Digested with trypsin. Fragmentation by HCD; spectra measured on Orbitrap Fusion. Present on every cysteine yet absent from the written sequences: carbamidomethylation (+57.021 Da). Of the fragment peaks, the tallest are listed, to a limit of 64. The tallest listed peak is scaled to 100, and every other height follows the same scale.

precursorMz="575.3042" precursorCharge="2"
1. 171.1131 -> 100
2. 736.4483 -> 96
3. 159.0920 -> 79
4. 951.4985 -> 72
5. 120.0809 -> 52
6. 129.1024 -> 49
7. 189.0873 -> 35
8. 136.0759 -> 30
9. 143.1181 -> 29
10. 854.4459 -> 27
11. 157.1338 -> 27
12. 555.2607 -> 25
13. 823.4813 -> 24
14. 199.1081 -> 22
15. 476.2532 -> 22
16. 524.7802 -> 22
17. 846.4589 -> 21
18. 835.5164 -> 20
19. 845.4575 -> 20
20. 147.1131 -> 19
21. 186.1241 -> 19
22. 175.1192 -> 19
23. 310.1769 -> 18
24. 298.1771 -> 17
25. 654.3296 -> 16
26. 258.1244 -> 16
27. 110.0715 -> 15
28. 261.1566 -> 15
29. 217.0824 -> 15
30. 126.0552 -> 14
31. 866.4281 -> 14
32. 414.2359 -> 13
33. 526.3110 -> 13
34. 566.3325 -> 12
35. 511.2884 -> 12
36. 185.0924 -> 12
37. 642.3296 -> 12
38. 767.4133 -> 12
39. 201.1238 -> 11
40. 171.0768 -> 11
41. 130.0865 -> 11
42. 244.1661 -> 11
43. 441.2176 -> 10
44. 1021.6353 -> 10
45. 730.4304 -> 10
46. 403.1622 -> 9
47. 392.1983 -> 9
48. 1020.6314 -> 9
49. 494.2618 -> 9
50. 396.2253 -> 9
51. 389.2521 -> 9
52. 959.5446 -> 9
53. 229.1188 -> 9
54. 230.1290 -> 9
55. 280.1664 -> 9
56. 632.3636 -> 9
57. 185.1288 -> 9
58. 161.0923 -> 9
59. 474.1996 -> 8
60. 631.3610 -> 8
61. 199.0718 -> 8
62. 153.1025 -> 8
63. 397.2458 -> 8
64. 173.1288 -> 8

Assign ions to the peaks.
171.1131 is a2+ | 951.4985 is y8+ | 129.1024 is y1-H2O+ | 136.0759 is imm Y | 854.4459 is y7+ | 555.2607 is y4+ | 199.1081 is b2+ | 476.2532 is y8++ | 524.7802 is y9++ | 147.1131 is y1+ | 310.1769 is y2+ | 298.1771 is int(PSL) | 654.3296 is y5+ | 414.2359 is int(SLVN) | 511.2884 is int(PSLVN) | 642.3296 is int(PSLVNM) | 767.4133 is y6+ | 130.0865 is y1-NH3+ | 441.2176 is y3+ | 280.1664 is int(PSL-H2O) | 397.2458 is int(PSLV)

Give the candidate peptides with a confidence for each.
TPPSLVNMYK
Probability correct: 99%

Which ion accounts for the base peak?
Assignment for m/z 171.1131: a2+, i.e. the first 2 residues (TP), charge 1+, minus CO.

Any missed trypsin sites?
The peptide contains none.

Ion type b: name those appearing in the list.
b2.

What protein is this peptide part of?
Uracil-DNA glycosylase (ung, Q8R634), residues 85 to 94.